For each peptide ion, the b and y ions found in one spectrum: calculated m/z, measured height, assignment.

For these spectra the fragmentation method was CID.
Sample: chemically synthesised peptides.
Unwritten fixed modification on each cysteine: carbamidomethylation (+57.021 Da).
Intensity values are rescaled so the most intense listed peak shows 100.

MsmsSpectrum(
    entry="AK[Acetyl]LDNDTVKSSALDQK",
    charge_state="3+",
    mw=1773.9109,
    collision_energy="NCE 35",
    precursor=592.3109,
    mz_values=[767.39,710.85,242.15,750.88,653.34,275.17,355.23,538.80,748.38,574.32,438.74,584.30,699.33,899.45],
    intensity_values=[100,19,11,6,5,4,4,3,3,2,1,1,1,1],
    ion=["y14++","y13++","b2","b14++","y12++","y2","b3","y10++","y7","y5","y8++","b5","b6","b8"]
)

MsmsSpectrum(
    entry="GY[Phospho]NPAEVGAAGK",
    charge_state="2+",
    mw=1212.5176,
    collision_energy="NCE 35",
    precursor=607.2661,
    mz_values=[799.43,415.10,403.23,502.30,811.30,631.34,712.23,913.47,301.06,583.19,457.24,1010.40,939.36,275.17,702.38,204.13,346.21,512.15,868.32,578.76,1067.42,400.22],
    intensity_values=[100,61,49,46,37,30,26,22,18,16,11,11,8,7,7,4,3,3,3,2,2,1],
    ion=["y9","b3","y5","y6","b7","y7","b6","y10","b2","b5","y10++","b10","b9","y3","y8","y2","y4","b4","b8","y11++","b11","y9++"]
)

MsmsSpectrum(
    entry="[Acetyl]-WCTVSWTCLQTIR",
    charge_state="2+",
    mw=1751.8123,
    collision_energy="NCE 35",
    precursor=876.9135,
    mz_values=[1164.58,891.47,790.42,389.25,589.24,862.36,963.40,517.31,1077.55,676.28,1236.52,630.39,1578.71,1364.70,1465.62,288.20,490.18,762.87,1123.43,682.85,1263.65,632.33,446.24,539.28],
    intensity_values=[100,73,52,51,43,39,38,34,30,28,23,20,19,18,14,12,12,12,9,6,6,5,3,2],
    ion=["y9","y7","y6","y3","b4","b6","b7","y4","y8","b5","b9","y5","b12","y11","b11","y2","b3","y12++","b8","y11++","y10","y10++","y7++","y8++"]
)

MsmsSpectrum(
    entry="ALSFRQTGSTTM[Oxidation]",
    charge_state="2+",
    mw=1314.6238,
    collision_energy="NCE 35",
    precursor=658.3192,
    mz_values=[566.26,804.44,1150.59,948.49,1049.54,512.20,861.46,613.25,267.10,575.80,368.15,703.39,575.33,622.80,455.18,1131.51,419.23,897.41,522.74,741.31,1044.48,272.16],
    intensity_values=[100,77,63,60,57,53,53,40,33,30,27,27,23,23,20,20,13,13,10,10,10,7],
    ion=["y10++","b7","b11","b9","b10","y5","b8","y6","y2","b11++","y3","b6","b5","y11++","y4","y10","b4","y8","y9++","y7","y9","b3"]
)

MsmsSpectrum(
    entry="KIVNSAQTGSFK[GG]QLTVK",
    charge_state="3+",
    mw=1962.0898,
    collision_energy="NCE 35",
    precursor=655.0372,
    mz_values=[861.46,588.37,918.00,830.51,909.00,489.29,347.23,611.84,532.81,899.49,741.43,811.93,613.37,460.31,561.32,842.47,808.94,977.58,986.53,688.37,1121.63,859.47,754.91,1064.61,415.76,542.33,1133.59,567.30,246.18,341.25,752.40,1222.68,421.74,371.22,242.19,450.25,455.30,675.87,711.39,493.77,1350.74,228.15,271.67,1375.73],
    intensity_values=[100,66,55,52,42,40,31,27,25,25,24,24,22,21,21,21,19,17,17,15,14,13,12,12,11,11,10,9,8,8,8,8,7,6,5,5,5,4,4,3,3,2,2,2],
    ion=["y15++","y5","y16++","y6","b16++","y7++","y3","y10++","y8++","b9","b7","y14++","b6","y4","y9++","b8","b14++","y7","b10","b12++","y9","b15++","y13++","y8","y6++","b5","b11","b11++","y2","b3","b13++","y10","b8++","b7++","b2","b9++","b4","y11++","y12++","b10++","y11","b4++","b5++","b12"]
)

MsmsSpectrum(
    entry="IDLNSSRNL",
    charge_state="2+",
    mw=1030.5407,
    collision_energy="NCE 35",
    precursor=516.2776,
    mz_values=[450.73,803.44,690.35,402.25,489.28,576.31,229.12,786.41,393.71,459.74,456.25,342.20,900.45,918.46,246.14,245.14,543.28,630.31],
    intensity_values=[100,39,33,30,30,28,19,19,16,14,12,10,10,7,6,4,4,3],
    ion=["b8++","y7","y6","y3","y4","y5","b2","b7","b7++","y8++","b4","b3","b8","y8","y2","y4++","b5","b6"]
)

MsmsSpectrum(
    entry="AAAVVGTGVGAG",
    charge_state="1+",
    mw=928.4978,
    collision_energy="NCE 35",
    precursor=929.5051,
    mz_values=[854.47,726.41,783.44,518.26,627.35,617.33,570.32,716.39,461.24,787.43,412.26,858.47,469.28],
    intensity_values=[100,76,29,24,22,20,10,7,5,5,3,3,2],
    ion=["b11","b9","b10","y7","b8","y8","b7","y9","y6","y10","b5","y11","b6"]
)

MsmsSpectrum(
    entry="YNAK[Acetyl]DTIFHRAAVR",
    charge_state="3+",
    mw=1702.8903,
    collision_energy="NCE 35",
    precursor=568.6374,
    mz_values=[713.90,678.38,593.33,770.92,535.81,278.11,428.75,349.15,519.26,634.28,485.29,715.86,286.68,355.21,416.26,765.40,644.83,680.34,848.41],
    intensity_values=[100,31,27,17,14,13,9,6,4,4,3,3,2,2,2,2,1,1,1],
    ion=["y12++","y11++","y10++","y13++","y9++","b2","y7++","b3","b4","b5","y8++","b12++","y5++","y6++","y4","b13++","b10++","b11++","b7"]
)

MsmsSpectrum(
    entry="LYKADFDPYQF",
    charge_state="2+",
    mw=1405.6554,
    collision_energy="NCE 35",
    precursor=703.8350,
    mz_values=[621.30,853.41,554.26,738.38,669.29,1113.53,1002.42,591.31,1130.52,277.15,647.29,816.36,294.14,476.29,557.27,565.76,1241.58,405.25,931.38,950.46,457.21,475.73],
    intensity_values=[100,67,50,40,33,26,19,17,14,8,8,8,7,7,7,7,7,4,4,4,3,2],
    ion=["b10++","b7","y4","b6","y5","b9","y8","b5","y9","b2","y10++","y6","y2","b4","b9++","y9++","b10","b3","y7","b8","y3","b8++"]
)

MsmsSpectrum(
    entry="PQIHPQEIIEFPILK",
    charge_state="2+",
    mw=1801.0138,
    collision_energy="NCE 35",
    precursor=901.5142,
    mz_values=[1326.77,1332.69,1185.63,476.26,617.40,470.33,732.42,1463.83,715.38,788.96,771.92,943.50,1056.58,1542.83,746.44,339.20,666.85,859.53,663.89,830.42,972.61,1229.71,593.32,701.37,828.46,1101.66,1576.91,472.25,852.99,1655.92,260.20,486.81,573.31],
    intensity_values=[100,36,29,22,22,19,16,15,11,11,9,9,9,9,8,7,7,7,6,6,5,5,4,4,4,4,4,3,3,3,1,1,1],
    ion=["y11","b11","b10","b4","y5","y4","y12++","y12","b12++","y13++","b13++","b8","b9","b13","y6","b3","b11++","y7","y11++","b7","y8","y10","b10++","b6","b14++","y9","y13","b8++","y14++","b14","y2","y8++","b5"]
)

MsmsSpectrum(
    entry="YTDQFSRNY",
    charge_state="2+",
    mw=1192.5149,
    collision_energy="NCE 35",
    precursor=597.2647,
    mz_values=[929.41,539.26,686.33,506.73,898.41,265.12,508.20,452.23,814.38,655.27,1012.45,296.12,515.73,380.15,1030.46,742.30,182.08,465.21,449.71],
    intensity_values=[100,93,81,79,52,39,39,32,32,28,20,17,14,13,12,10,8,7,2],
    ion=["y7","y4","y5","b8++","b7","b2","b4","y3","y6","b5","b8","y2","y8++","b3","y8","b6","y1","y7++","b7++"]
)